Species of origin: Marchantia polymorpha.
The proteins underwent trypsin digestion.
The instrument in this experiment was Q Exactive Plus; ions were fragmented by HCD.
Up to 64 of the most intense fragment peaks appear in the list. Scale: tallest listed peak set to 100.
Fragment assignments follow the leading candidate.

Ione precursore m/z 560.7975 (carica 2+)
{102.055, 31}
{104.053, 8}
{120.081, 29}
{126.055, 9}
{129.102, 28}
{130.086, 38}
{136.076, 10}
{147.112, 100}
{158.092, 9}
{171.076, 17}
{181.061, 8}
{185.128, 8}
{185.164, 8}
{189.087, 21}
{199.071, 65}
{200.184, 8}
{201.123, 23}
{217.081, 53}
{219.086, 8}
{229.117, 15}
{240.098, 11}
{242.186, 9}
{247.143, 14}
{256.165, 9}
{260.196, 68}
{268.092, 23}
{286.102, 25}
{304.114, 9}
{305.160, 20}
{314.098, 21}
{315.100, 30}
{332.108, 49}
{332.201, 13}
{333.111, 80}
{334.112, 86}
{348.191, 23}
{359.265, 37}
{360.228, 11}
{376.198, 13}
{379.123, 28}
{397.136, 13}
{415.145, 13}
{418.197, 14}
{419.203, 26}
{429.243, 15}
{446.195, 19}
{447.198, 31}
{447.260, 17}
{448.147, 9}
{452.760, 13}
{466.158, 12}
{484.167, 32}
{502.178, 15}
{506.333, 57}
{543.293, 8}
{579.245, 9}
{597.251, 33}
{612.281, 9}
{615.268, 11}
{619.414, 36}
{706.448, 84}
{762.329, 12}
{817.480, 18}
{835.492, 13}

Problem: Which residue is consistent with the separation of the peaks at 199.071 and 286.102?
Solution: The gap equals 87.031 and corresponds to serine (S), which has a residue mass of 87.032.

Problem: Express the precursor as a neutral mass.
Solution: 1119.580 Da = 2 × (m/z − 1.00728).

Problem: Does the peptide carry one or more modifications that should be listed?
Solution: Yes, the peptide carries cyclisation to pyroglutamate on the N-terminus.

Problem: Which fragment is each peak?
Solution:
y1 +K: 147.112
y2 +I: 260.196
y3 +V: 359.265
y4 +F: 506.333
y5 +L: 619.414
y6 +S: 706.448
y7 +E: 835.492
b2 +[Gln->pyro-Glu]-QS: 199.071
b3 +S: 286.102
b4 +E: 415.145
b5 +S: 502.178
b7 +LF: 762.329
y1-H2O: 129.102
y1-NH3: 130.086
y2-H2O: 242.186
y7-H2O: 817.480
y8-H2O^2+: 452.760
b2-H2O: 181.061
b3-H2O: 268.092
b4-H2O: 397.136
b5-H2O: 484.167
b6-H2O: 597.251
a2: 171.076
int. SE-CO: 189.087
int. SL: 201.123
int. SE: 217.081
int. FV: 247.143
int. SSE: 304.114
int. SLF: 348.191
int. LFV: 360.228
int. SLFV: 447.260
imm. E: 102.055
imm. F: 120.081

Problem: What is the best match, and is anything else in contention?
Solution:
1. [Gln->pyro-Glu]-QSSESLFVIK: 0.99

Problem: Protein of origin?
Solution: Eukaryotic translation initiation factor 3 subunit I (AXG93_4022s1010, A0A176VZ51), residues 134 to 143.

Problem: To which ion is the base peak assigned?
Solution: The peak at m/z 147.112 is y1: the last residue (K), charge 1+.